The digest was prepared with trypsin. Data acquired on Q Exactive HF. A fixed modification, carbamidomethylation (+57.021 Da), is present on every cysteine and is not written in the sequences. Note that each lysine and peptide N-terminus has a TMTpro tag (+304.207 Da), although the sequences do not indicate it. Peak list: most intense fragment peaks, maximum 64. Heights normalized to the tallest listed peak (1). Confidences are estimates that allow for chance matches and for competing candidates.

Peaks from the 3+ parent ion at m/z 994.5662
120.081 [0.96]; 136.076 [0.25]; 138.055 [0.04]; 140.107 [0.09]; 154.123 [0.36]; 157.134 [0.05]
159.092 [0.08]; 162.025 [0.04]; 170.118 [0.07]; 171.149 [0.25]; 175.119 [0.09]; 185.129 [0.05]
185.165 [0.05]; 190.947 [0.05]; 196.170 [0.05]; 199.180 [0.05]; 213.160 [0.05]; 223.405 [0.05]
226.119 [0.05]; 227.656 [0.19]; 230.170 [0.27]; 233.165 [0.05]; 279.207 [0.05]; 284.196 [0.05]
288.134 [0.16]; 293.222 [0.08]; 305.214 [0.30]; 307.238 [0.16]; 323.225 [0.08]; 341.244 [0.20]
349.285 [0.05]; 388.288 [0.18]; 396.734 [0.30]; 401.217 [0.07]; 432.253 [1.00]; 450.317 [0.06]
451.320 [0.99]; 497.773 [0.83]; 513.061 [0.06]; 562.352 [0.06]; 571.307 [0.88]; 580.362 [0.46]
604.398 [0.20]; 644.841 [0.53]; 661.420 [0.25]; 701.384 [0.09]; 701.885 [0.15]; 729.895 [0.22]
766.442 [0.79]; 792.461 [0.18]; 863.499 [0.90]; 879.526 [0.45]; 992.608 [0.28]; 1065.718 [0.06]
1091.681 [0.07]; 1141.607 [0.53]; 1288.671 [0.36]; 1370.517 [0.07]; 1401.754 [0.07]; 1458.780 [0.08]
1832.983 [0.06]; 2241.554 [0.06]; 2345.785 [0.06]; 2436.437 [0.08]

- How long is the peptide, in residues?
  It has 21 residues.

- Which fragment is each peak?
  451.320	y1
120.081	imm. F
863.499	b6
766.442	y3
1141.607	b8
580.362	y2
879.526	y4
1288.671	b9
305.214	whole tag
992.608	y5
661.420	b4
604.398	b3
792.461	b5
159.092	imm. W
1458.780	b11
1091.681	y6
1401.754	b10
562.352	y2-H2O
284.196	ALV internal
185.129	AL internal
185.165	LV-CO internal
213.160	LV internal
157.134	AL-CO internal

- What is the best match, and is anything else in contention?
  1. TVVGMAMFFIGFTALVLIWEK - near certain

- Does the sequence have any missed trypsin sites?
  Missed cleavages: none.

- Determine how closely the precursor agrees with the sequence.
  The expected m/z is 994.5679, making the error -1.7 ppm.